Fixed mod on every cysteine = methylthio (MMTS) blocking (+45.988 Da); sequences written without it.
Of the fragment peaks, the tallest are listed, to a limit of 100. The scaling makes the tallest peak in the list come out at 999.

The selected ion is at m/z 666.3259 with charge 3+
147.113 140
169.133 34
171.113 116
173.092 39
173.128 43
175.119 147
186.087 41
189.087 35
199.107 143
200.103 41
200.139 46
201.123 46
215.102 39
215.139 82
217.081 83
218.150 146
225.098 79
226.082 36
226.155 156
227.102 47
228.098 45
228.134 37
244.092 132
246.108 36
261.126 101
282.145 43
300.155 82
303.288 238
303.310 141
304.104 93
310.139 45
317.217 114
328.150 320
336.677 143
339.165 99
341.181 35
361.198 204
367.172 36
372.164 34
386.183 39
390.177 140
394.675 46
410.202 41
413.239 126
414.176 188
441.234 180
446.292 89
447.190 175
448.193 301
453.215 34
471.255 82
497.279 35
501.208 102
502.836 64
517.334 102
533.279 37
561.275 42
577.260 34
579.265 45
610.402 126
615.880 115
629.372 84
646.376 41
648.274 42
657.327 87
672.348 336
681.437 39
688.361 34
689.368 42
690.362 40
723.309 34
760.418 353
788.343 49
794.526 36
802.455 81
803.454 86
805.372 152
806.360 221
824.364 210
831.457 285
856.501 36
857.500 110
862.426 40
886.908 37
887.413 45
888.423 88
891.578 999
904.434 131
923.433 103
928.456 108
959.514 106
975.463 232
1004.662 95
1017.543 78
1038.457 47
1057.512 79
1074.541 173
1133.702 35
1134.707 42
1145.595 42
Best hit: KTCSIGSTVDQANESIVAK
Confidence: firm
Alternatives: none close
Mods: only the fixed ones | Chemical formula: C81H141N23O31S2 | Calculated monoisotopic mass: 1995.9605 Da | Share of listed intensity explained: 27% | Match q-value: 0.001 | Protein's organism: Mus musculus | Measured neutral mass: 1995.956 Da
Peak labels: 147.113 is y1, 218.150 is y2, 317.217 is y3, 517.334 is y5, 646.376 is y6, 760.418 is y7, 831.457 is y8, 959.514 is y9, 1074.541 is y10, 579.265 is b5, 723.309 is b7, 824.364 is b8, 923.433 is b9, 1038.457 is b10, 200.139 is y2-H2O, 201.123 is y2-NH3, 471.255 is y9-H2O++, 1057.512 is y10-NH3, 672.348 is y13-H2O++, 806.360 is b8-H2O, 453.215 is b9-H2O++, 228.098 is int(GST-H2O), 246.108 is int(GST)

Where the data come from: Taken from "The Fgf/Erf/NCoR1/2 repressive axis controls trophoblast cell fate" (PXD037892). The analysed material came from Mus musculus. Sample conditions: strain: TSGFP trophoblast stem cell line; material: trophoblast stem cells; genotype: Tbl1x-3xFlag overexpression; treatment: PD0325901; dose: 3 µM; extract: anti-FLAG co-immunoprecipitation of nuclear extract, on-bead digest; method: Q Exactive HF. Protease for the digest: trypsin. Ion dissociation was performed by HCD.